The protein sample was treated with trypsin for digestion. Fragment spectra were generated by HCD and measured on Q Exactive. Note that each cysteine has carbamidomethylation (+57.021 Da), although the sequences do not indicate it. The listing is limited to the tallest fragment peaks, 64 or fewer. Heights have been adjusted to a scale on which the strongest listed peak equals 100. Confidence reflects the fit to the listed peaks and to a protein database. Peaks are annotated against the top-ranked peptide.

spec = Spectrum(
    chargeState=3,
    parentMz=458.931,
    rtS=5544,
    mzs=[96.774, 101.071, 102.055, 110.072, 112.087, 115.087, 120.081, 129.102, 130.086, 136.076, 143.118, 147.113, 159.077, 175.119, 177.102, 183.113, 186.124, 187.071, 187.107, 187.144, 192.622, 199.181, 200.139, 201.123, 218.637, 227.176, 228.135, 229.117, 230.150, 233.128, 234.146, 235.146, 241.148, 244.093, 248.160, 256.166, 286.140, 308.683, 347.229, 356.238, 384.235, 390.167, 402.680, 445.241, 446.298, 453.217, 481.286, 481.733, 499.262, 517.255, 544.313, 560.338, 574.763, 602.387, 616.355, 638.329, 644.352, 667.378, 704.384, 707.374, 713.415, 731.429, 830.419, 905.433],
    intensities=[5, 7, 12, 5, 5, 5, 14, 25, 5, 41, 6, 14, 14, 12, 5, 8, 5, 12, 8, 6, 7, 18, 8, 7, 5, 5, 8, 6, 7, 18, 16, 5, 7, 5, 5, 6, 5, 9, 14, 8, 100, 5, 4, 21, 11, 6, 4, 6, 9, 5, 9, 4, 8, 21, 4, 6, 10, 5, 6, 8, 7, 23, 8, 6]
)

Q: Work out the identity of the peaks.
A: {"immonium Q": 101.07, "immonium E": 102.06, "immonium R-NH3": 112.09, "b_2-NH3++": 120.08, "y_1-H2O": 129.10, "y_1-NH3": 130.09, "immonium Y": 136.08, "y_1": 147.11, "internal EG-CO": 159.08, "internal IS-H2O": 183.11, "internal EG": 187.07, "b_3++": 192.62, "internal VQ-CO": 200.14, "internal IS": 201.12, "internal VQ": 228.14, "y_2": 234.15, "b_4++": 241.15, "internal GVV": 256.17, "internal EGV": 286.14, "y_3": 347.23, "a_3": 356.24, "b_3": 384.24, "internal PYE": 390.17, "y_4": 446.30, "b_4": 481.29, "y_6": 602.39, "a_5": 616.36, "b_5": 644.35, "y_7-H2O": 713.42, "y_7": 731.43, "b_7": 830.42}

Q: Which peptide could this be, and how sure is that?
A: {"RVQPYEGVVISK": "99%"}

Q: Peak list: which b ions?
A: b3, b4, b5 and b7.

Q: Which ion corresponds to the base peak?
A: m/z 384.235, ion b_3, the first 3 residues (RVQ), charge 1+.

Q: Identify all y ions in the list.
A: y1, y2, y3, y4, y6 and y7.

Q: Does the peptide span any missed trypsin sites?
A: The number of missed sites is 1: after R1.